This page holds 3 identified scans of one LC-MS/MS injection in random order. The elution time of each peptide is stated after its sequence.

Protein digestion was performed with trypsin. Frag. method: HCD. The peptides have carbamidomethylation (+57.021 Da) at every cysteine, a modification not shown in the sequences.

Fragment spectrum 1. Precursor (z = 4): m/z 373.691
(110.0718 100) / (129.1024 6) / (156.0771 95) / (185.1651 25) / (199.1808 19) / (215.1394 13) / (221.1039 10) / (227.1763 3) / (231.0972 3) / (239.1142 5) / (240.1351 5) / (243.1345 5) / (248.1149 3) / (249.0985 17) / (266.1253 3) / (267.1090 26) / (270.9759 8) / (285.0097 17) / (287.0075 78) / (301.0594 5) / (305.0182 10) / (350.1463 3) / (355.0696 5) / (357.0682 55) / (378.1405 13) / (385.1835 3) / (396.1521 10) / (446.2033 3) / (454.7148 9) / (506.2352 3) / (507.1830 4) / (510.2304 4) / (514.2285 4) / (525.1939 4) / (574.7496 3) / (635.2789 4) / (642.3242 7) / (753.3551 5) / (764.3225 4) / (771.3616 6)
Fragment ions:
imm(H): 110.0718
y1: 156.0771
a2: 185.1651
internal-LL-CO: 199.1808
internal-LE-CO: 215.1394
internal-LL: 227.1763
internal-ET: 231.0972
internal-LE: 243.1345
y4-NH3++: 249.0985
y2-H2O: 266.1253
y2-NH3: 267.1090
internal-EEH-H2O: 378.1405
y3: 385.1835
internal-EEH: 396.1521
y7-NH3++: 446.2033
y7++: 454.7148
y8-H2O++: 510.2304
y4: 514.2285
internal-EEHE: 525.1939
y9-H2O++: 574.7496
y5: 642.3242
y6-H2O: 753.3551
y6: 771.3616
Top hit: VLLEEHEKETQH (very high)
Retention time: 14.2 min

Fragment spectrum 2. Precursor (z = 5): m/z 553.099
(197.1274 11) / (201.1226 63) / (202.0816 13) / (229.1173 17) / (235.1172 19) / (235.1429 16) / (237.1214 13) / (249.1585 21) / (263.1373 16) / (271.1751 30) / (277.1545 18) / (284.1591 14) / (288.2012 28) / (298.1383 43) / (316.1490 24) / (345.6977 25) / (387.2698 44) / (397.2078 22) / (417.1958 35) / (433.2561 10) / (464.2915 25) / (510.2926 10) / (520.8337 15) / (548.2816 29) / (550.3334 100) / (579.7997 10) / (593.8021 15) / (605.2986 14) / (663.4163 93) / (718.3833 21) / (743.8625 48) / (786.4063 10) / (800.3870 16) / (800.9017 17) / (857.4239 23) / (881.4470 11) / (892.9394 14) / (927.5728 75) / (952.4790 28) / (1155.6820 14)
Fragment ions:
internal-SL: 201.1226
internal-NS: 202.0816
internal-PH: 235.1172
internal-YV-CO: 235.1429
a2: 249.1585
internal-YV: 263.1373
y2-NH3: 271.1751
b2: 277.1545
y2: 288.2012
y3: 387.2698
b3: 433.2561
b4: 548.2816
y4: 550.3334
b10++: 593.8021
b5: 605.2986
y5: 663.4163
b6: 718.3833
b12++: 743.8625
b14++: 857.4239
b7: 881.4470
b15++: 892.9394
b8: 952.4790
Top hit: LYRN[+0.9840]GIYAPHWNINANSLLYVIR (very high)
Retention time: 65.9 min

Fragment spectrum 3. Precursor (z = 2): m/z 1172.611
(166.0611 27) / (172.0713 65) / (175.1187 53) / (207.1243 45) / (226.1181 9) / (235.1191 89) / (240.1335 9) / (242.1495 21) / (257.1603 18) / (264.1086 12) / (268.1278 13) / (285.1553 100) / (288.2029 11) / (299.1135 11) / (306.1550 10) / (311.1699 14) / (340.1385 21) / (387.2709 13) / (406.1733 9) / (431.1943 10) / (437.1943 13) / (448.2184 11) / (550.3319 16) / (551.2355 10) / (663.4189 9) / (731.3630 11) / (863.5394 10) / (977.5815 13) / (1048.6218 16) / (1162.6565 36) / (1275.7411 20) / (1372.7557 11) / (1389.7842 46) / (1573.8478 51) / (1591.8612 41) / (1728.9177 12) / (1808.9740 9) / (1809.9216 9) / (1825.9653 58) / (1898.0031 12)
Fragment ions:
b2: 172.0713
y1: 175.1187
internal-PH-CO: 207.1243
internal-PH: 235.1191
a3: 257.1603
b3-NH3: 268.1278
b3: 285.1553
y2: 288.2029
internal-APH: 306.1550
internal-HW[+15.9949]: 340.1385
y3: 387.2709
b4-NH3: 431.1943
internal-PHW[+15.9949]: 437.1943
b4: 448.2184
y4: 550.3319
internal-PHW[+15.9949]N: 551.2355
y5: 663.4189
y7: 863.5394
y8: 977.5815
y9: 1048.6218
y10: 1162.6565
y11: 1275.7411
y12-NH3: 1372.7557
y12: 1389.7842
y13-H2O: 1573.8478
y13: 1591.8612
y14: 1728.9177
y15: 1825.9653
Top hit: NGIYAPHW[+15.9949]NINANSLLYVIR (high)
Retention time: 61.0 min